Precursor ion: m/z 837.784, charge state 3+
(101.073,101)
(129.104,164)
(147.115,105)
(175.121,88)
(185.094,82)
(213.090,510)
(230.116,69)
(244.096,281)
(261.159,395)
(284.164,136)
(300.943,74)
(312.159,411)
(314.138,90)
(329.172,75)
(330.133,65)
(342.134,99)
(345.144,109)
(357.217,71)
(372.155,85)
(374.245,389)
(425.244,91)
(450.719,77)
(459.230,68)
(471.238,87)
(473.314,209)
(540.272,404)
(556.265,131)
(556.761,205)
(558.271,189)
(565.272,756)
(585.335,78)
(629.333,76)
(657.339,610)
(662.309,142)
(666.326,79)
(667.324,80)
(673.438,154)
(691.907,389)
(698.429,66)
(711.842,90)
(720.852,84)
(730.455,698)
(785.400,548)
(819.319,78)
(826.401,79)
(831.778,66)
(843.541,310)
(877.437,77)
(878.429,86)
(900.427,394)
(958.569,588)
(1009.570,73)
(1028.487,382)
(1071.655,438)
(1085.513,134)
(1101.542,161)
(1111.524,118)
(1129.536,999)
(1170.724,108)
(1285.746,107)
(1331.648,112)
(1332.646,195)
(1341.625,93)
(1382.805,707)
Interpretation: RAENSVQDQTPDVLDIGSLVINK
Certainty: secure
Mods: none | Elemental formula: C106H179N31O39 | Matched intensity: 88% | Protein match: DNA-binding response regulator, OmpR family (C122C_0779, A0A9Q3SZC8) | Residues: 118-140 | Species: Leuconostoc gasicomitatum | Neutral mass: 2510.330 Da
Peak identities:
(101.073,101) [imm. Q]
(129.104,164) [y1-H2O]
(147.115,105) [y1]
(175.121,88) [?]
(185.094,82) [internal PD-CO]
(213.090,510) [internal PD]
(230.116,69) [internal QT]
(244.096,281) [internal EN]
(261.159,395) [y2]
(284.164,136) [?]
(300.943,74) [?]
(312.159,411) [internal PDV]
(314.138,90) [internal TPD]
(329.172,75) [b6++]
(330.133,65) [?]
(342.134,99) [?]
(345.144,109) [internal DQT]
(357.217,71) [y3-NH3]
(372.155,85) [internal QDQ]
(374.245,389) [y3]
(425.244,91) [internal PDVL]
(450.719,77) [b8++]
(459.230,68) [?]
(471.238,87) [b4]
(473.314,209) [y4]
(540.272,404) [internal PDVLD]
(556.265,131) [b10-H2O++]
(556.761,205) [b10-NH3++]
(558.271,189) [b5]
(565.272,756) [b10++]
(585.335,78) [?]
(629.333,76) [?]
(657.339,610) [b6]
(662.309,142) [b12-H2O++]
(666.326,79) [?]
(667.324,80) [?]
(673.438,154) [y6]
(691.907,389) [y13++]
(698.429,66) [?]
(711.842,90) [b13-H2O++]
(720.852,84) [b13++]
(730.455,698) [y7]
(785.400,548) [b7]
(819.319,78) [?]
(826.401,79) [?]
(831.778,66) [prec-H2O+++]
(843.541,310) [y8]
(877.437,77) [?]
(878.429,86) [?]
(900.427,394) [b8]
(958.569,588) [y9]
(1009.570,73) [?]
(1028.487,382) [b9]
(1071.655,438) [y10]
(1085.513,134) [?]
(1101.542,161) [a10]
(1111.524,118) [b10-H2O]
(1129.536,999) [b10]
(1170.724,108) [y11]
(1285.746,107) [y12]
(1331.648,112) [?]
(1332.646,195) [?]
(1341.625,93) [b12]
(1382.805,707) [y13]

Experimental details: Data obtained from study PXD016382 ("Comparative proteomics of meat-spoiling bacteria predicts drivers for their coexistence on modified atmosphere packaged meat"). Conditions of this sample: material: bacterial cells; medium: meat simulation medium; time: exponential growth phase. Proteolysis was carried out with trypsin. Spectra were acquired by HCD fragmentation; the instrument was Q Exactive HF-X.